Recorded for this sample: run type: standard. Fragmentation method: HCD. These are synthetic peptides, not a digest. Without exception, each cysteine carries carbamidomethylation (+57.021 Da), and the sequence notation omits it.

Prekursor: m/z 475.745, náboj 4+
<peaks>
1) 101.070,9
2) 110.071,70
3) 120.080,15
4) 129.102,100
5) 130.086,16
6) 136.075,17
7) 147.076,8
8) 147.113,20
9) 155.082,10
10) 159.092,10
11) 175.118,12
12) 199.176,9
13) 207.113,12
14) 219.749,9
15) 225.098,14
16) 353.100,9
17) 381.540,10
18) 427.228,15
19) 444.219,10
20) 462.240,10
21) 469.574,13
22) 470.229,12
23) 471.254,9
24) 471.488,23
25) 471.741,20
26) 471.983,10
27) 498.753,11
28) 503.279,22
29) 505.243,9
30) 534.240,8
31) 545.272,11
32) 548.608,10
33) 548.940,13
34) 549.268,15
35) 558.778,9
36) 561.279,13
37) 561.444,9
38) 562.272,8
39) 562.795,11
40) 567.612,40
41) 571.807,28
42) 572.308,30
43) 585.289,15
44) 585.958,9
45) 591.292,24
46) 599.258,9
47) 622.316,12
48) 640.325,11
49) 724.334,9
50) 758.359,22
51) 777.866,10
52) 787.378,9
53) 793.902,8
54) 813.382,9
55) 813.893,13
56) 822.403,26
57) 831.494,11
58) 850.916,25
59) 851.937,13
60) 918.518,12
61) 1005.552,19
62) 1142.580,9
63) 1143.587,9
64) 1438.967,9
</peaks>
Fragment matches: y1 +K = 147.113; y8 = 831.494; y9 +S = 918.518; y10 +S = 1005.552; y10++ = 503.279; y11++ +H = 571.807; y11+++ = 381.540; y12+++ +H = 427.228; y15++ +GSY = 793.902; y16++ +G = 822.403; y16+++ = 548.608; y17++ +G = 850.916; y17+++ = 567.612; y18+++ +A = 591.292; b8 = 758.359; b18+++ = 585.289; y1-H2O = 129.102; y1-NH3 = 130.086; y11-H2O++ = 562.795; y16-NH3++ = 813.893; b3-H2O++ = 120.080; parent-NH3++++ = 471.488; int(HS) = 225.098; immonium H = 110.071; immonium Y = 136.075; parent-NH3++++ isotope = 471.741; y16+++ isotope = 548.940; y11++ isotope = 572.308
Leading candidate: KAGGGSYHHSSAFRPVGGK [firm, 99%]
Chemical formula: C83H126N28O24
Residues whose order the peaks leave open: G5-Y7, A12-G18